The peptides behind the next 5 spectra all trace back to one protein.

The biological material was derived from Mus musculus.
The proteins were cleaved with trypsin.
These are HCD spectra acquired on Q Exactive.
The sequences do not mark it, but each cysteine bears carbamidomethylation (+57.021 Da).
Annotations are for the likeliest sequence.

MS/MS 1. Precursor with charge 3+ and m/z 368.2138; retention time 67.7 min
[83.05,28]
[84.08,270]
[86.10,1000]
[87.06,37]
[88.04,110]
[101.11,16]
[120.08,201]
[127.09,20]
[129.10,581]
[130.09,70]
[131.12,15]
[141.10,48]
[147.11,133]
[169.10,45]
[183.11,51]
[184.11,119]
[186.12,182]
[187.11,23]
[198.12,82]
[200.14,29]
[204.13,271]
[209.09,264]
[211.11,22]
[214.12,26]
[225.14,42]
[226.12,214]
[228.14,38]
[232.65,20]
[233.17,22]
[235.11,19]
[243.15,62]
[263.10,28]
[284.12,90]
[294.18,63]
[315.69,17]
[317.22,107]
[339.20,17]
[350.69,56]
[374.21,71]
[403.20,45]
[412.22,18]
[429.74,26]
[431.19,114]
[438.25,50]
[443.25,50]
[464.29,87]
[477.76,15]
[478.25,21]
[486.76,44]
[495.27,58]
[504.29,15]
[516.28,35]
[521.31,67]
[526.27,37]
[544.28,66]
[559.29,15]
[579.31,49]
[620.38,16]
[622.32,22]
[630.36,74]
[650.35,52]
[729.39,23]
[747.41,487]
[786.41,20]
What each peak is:
147.11: y1
204.13: y2
317.22: y3
464.29: y4
232.65: y4²⁺
579.31: y5
650.35: y6
747.41: y7
374.21: y7²⁺
438.25: y8²⁺
495.27: y9²⁺
228.14: b2
786.41: b7
129.10: y1-H2O
130.09: y1-NH3
186.12: y2-H2O
187.11: y2-NH3
729.39: y7-H2O
429.74: y8-NH3²⁺
486.76: y9-NH3²⁺
211.11: b2-NH3
339.20: b3-NH3
622.32: b6-NH3
200.14: a2
141.10: int(PA-CO)
169.10: int(PA)
235.11: int(DF-CO)
243.15: int(NK)
263.10: int(DF)
284.12: int(PAD)
412.22: int(KPAD)
431.19: int(PADF)
544.28: int(PADFI)
84.08: imm(K-NH3)
86.10: imm(L/I)
87.06: imm(N)
88.04: imm(D)
101.11: imm(K)
120.08: imm(F)
Candidate: LNKPADFIGK
Reliability: high

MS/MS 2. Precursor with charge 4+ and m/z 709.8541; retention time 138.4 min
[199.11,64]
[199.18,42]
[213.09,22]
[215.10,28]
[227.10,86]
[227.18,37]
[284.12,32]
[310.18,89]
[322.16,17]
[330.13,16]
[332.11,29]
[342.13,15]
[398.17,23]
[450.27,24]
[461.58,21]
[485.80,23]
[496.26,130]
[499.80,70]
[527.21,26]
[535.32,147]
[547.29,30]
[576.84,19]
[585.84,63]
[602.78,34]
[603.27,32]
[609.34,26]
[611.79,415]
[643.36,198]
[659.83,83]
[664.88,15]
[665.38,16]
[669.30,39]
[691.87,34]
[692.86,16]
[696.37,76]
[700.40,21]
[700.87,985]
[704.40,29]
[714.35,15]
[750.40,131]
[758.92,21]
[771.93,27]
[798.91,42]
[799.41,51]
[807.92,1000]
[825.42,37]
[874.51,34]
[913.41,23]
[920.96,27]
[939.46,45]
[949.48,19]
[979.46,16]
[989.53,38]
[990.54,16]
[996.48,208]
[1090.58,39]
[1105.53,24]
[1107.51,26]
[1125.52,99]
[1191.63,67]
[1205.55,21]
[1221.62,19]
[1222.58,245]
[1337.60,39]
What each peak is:
310.18: y2
496.26: y3
609.34: y4
696.37: y5
825.42: y6
939.46: y7
996.48: y8
1125.52: y9
1222.58: y10
611.79: y10²⁺
1337.60: y11
669.30: y11²⁺
450.27: b7²⁺
499.80: b8²⁺
535.32: b9²⁺
585.84: b10²⁺
643.36: b11²⁺
700.87: b12²⁺
750.40: b13²⁺
807.92: b14²⁺
920.96: b16²⁺
949.48: b17²⁺
714.35: b19³⁺
1107.51: y9-H2O
1205.55: y10-NH3
602.78: y10-H2O²⁺
603.27: y10-NH3²⁺
576.84: b10-H2O²⁺
691.87: b12-H2O²⁺
798.91: b14-H2O²⁺
1105.53: b20-H2O²⁺
199.11: int(PE-CO)
213.09: int(DP)
215.10: int(DV)
227.10: int(PE)
284.12: int(PEG)
330.13: int(DDV)
332.11: int(TDD)
342.13: int(DPE)
398.17: int(PEGN)
527.21: int(PEGNE)
799.41: b14-H2O²⁺ iso1
Candidate: RRLVCLTVATDDVDPEGNESIWYK
Reliability: high

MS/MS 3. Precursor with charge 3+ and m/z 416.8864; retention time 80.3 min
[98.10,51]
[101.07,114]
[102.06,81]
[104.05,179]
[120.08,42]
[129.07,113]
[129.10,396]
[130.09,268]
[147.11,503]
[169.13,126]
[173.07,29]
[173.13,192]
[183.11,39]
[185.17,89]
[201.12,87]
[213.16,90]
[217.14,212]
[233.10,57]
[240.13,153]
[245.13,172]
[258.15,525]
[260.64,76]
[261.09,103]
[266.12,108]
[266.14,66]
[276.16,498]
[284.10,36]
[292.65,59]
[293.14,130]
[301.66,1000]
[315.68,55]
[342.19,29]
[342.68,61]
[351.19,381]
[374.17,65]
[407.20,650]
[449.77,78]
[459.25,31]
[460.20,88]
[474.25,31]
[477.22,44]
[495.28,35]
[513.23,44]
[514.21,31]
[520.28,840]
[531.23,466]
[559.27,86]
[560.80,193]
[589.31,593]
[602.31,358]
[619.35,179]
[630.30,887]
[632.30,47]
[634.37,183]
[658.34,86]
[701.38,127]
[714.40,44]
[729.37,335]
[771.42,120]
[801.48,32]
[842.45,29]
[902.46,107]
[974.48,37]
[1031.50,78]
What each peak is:
147.11: y1
276.16: y2
407.20: y3
520.28: y4
260.64: y4²⁺
619.35: y5
495.28: y8²⁺
560.80: y9²⁺
589.31: y10²⁺
129.07: b2
531.23: b5
266.12: b5²⁺
630.30: b6
729.37: b7
842.45: b8
129.10: y1-H2O
130.09: y1-NH3
258.15: y2-H2O
513.23: b5-H2O
514.21: b5-NH3
101.07: a2
602.31: a6
701.38: a7
185.17: int(VL-CO)
213.16: int(VL)
217.14: int(LM-CO)
233.10: int(ME-CO)
245.13: int(LM)
261.09: int(ME)
374.17: int(LME)
460.20: int(GMRD)
102.06: imm(E)
104.05: imm(M)
Candidate: AGMRDVVLMEK
Reliability: high

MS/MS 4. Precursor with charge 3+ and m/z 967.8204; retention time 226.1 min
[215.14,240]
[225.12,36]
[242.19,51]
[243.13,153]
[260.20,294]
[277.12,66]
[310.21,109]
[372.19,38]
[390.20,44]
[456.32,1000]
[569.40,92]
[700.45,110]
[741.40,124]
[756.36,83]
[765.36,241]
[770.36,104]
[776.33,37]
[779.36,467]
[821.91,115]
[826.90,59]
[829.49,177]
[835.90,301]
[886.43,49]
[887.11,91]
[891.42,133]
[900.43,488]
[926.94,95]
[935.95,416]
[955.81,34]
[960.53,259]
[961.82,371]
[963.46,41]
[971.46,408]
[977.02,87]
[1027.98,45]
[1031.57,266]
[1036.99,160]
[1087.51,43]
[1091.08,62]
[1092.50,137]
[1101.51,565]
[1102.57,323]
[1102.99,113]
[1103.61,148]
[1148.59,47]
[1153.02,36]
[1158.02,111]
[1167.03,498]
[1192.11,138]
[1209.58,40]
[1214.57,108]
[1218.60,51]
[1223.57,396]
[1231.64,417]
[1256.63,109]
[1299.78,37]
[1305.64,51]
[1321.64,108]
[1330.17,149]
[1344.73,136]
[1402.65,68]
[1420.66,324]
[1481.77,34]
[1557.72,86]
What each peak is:
260.20: y2
456.32: y4
569.40: y5
700.45: y6
829.49: y7
960.53: y8
1031.57: y9
1231.64: y11
1344.73: y12
741.40: y13²⁺
977.02: y17²⁺
1091.08: y19²⁺
1148.59: y20²⁺
1192.11: y21²⁺
1256.63: y22²⁺
1330.17: y23²⁺
887.11: y23³⁺
243.13: b2
390.20: b3
1218.60: b10
1305.64: b11
1420.66: b12
1557.72: b13
779.36: b13²⁺
835.90: b14²⁺
900.43: b15²⁺
935.95: b16²⁺
971.46: b17²⁺
1036.99: b18²⁺
1101.51: b19²⁺
1167.03: b20²⁺
1223.57: b21²⁺
1321.64: b23²⁺
242.19: y2-H2O
225.12: b2-H2O
372.19: b3-H2O
1087.51: b9-H2O
1402.65: b12-H2O
770.36: b13-H2O²⁺
826.90: b14-H2O²⁺
891.42: b15-H2O²⁺
926.94: b16-H2O²⁺
1027.98: b18-H2O²⁺
1092.50: b19-H2O²⁺
1158.02: b20-H2O²⁺
1214.57: b21-H2O²⁺
215.14: a2
961.82: p-H2O³⁺
277.12: int(FE)
310.21: int(IPV)
Candidate: ELFESDLDRISDHLEAAMEMIPVLK
Reliability: high

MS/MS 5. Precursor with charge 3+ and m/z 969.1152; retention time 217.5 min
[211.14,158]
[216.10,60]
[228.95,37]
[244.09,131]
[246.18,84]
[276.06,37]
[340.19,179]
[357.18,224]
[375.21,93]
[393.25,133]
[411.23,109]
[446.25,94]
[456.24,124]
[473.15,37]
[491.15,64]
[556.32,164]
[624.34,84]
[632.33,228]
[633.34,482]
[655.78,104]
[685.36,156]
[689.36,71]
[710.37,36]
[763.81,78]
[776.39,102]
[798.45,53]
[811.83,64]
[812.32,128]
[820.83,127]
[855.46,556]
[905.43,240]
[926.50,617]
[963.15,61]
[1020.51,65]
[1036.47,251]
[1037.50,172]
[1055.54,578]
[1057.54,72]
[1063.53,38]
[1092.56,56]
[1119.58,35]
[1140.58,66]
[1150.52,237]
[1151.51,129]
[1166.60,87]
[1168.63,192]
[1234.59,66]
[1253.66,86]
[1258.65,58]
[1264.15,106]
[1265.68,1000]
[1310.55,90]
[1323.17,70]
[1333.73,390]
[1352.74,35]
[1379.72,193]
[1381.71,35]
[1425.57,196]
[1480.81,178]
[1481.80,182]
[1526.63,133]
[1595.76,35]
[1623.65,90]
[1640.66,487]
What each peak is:
246.18: y2
393.25: y3
556.32: y4
685.36: y5
798.45: y6
855.46: y7
926.50: y8
1055.54: y9
1168.63: y10
1265.68: y11
633.34: y11²⁺
1379.72: y12
375.21: b3
446.25: b4
632.33: b5
689.36: b6
776.39: b7
905.43: b8
1036.47: b9
1150.52: b10
1310.55: b11
655.78: b11²⁺
1425.57: b12
1526.63: b13
763.81: b13²⁺
1640.66: b14
820.83: b14²⁺
624.34: y11-H2O²⁺
1623.65: b14-NH3
811.83: b14-H2O²⁺
812.32: b14-NH3²⁺
211.14: int(PL)
216.10: int(TN)
276.06: int(CD)
340.19: int(PLE)
411.23: int(PLEA)
491.15: int(NCDT)
Candidate: AFRAWGSEMNCDTNPLEAGLEYFVK
Reliability: high

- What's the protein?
  Dimethylglycine dehydrogenase, mitochondrial (Dmgdh, Q9DBT9).

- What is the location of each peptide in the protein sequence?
  AGMRDVVLMEK (64-74), ELFESDLDRISDHLEAAMEMIPVLK (329-353), AFRAWGSEMNCDTNPLEAGLEYFVK (716-740), LNKPADFIGK (741-750), RRLVCLTVATDDVDPEGNESIWYK (763-786).

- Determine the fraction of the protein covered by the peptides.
  11% (95 of 869 residues).